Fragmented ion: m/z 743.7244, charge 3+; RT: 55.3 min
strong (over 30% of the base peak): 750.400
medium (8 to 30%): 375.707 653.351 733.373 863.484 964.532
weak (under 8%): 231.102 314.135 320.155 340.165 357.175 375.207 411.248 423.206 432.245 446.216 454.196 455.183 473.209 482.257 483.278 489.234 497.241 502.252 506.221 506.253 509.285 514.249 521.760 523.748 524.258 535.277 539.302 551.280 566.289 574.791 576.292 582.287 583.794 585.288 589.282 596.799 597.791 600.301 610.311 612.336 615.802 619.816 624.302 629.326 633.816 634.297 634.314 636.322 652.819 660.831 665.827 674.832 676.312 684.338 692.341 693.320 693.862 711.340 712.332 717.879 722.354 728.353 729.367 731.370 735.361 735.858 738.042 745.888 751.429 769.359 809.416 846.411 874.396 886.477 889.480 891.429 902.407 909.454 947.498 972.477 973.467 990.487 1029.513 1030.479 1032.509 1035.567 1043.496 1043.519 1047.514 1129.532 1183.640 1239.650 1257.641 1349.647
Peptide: QDIDKQYVGFATLPNQVHR (0.99)
PTMs: none | Elemental formula: C99H153N29O30 | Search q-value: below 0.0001 | Protein: Septin-5 (SEPTIN5, Q99719) | Position in protein: 18-36 | Species: Homo sapiens
Annotated peaks:
  357.175 b3
  375.707 y6++
  411.248 y3
  432.245 y7++
  446.216 b7++
  454.196 b4-H2O
  455.183 b4-NH3
  509.285 y9-H2O++
  524.258 b9++
  539.302 y4
  576.292 PNQVH internal
  582.287 b5-H2O
  589.282 b10-NH3++
  597.791 b10++
  600.301 b5
  624.302 b11-H2O++
  636.322 y5-NH3
  653.351 y5
  674.832 b12-H2O++
  711.340 b6-NH3
  728.353 b6
  731.370 b13-H2O++
  733.373 y6-NH3
  738.042 precursor-NH3+++
  750.400 y6
  863.484 y7
  874.396 b7-NH3
  891.429 b7
  947.498 y8-NH3
  964.532 y8
  972.477 b8-H2O
  973.467 b8-NH3
  990.487 b8
  1029.513 b9-H2O
  1030.479 b9-NH3
  1035.567 y9
  1047.514 b9
  1239.650 y11
  1349.647 b12-NH3

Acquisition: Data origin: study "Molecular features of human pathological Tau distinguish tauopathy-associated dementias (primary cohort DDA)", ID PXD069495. The sample material stems from Homo sapiens. The sample: material: cerebral cortex; clinical group: Alzheimer disease; extract: sarkosyl-insoluble fraction. The peptides result from digestion with trypsin. Recorded on timsTOF Pro.